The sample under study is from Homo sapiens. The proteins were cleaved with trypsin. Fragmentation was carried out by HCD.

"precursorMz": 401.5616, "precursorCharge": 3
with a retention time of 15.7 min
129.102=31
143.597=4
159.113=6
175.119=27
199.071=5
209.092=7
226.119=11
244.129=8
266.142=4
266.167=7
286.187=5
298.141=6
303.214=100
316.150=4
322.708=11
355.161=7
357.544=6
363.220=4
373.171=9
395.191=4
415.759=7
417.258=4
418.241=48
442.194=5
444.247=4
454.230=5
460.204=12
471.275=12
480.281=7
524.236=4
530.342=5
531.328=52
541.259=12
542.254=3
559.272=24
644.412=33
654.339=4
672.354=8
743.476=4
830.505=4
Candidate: DKESVLLN[Deamidated]KR (0.99)
Modified residues: deamidation on N8
Formula: C51H91N15O18
Monoisotopic mass: 1201.6667 Da
Precursor error: -3.1 ppm
Share of listed intensity explained: 84%
Cleavages seen: 9 of 9
Protein: Plasmalemma vesicle-associated protein (PLVAP, Q9BX97)
Position in protein: 182-191
Stretches of unproven order: none
Peak assignments: 143.597 y2-17^2, 175.119 y1, 226.119 b2-18, 244.129 b2, 266.167 y4^2, 286.187 y2-17, 298.141 internal ESV-18, 303.214 y2, 316.150 internal ESV, 322.708 y5^2, 355.161 b3-18, 363.220 y9^3, 373.171 b3, 415.759 y7^2, 418.241 y3, 442.194 b4-18, 444.247 internal KESV, 460.204 b4, 471.275 y8-18^2, 480.281 y8^2, 531.328 y4, 541.259 b5-18, 559.272 b5, 644.412 y5, 654.339 b6-18, 672.354 b6, 743.476 y6, 830.505 y7